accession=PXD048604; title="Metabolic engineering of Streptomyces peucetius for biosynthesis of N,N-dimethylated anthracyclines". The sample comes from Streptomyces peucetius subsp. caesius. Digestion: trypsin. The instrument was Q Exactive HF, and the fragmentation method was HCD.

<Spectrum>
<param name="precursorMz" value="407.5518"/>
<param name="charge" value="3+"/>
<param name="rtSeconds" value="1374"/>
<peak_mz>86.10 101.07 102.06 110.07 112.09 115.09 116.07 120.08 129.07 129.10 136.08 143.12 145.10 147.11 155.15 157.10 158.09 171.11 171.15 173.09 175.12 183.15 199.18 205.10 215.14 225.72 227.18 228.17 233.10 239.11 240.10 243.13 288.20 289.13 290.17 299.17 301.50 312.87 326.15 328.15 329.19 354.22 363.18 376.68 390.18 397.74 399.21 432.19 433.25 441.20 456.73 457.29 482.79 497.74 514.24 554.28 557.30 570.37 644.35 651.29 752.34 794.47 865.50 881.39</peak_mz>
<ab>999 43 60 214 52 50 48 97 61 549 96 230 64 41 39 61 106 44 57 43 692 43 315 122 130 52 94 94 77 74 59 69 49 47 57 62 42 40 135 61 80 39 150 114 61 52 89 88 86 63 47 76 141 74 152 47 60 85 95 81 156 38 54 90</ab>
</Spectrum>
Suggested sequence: ILLETHDSHR - 99%
Elemental formula: C52H85N17O17 | Precursor error: +2.2 ppm | Share of listed intensity explained: 53% | Bonds covered: 8 of 9 | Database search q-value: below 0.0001 | Taxon: Streptomyces peucetius
Peak labels:
  86.10 immonium L/I
  102.06 immonium E
  110.07 immonium H
  112.09 immonium R-NH3
  158.09 y1-NH3
  175.12 y1
  199.18 a2
  215.14 internal-LE-CO
  227.18 b2
  239.11 internal-TH
  243.13 internal-LE
  326.15 y5++
  376.68 y6++
  399.21 y3
  432.19 y7-H2O++
  441.20 y7++
  497.74 y8++
  514.24 y4
  554.28 y9++
  651.29 y5
  752.34 y6
  881.39 y7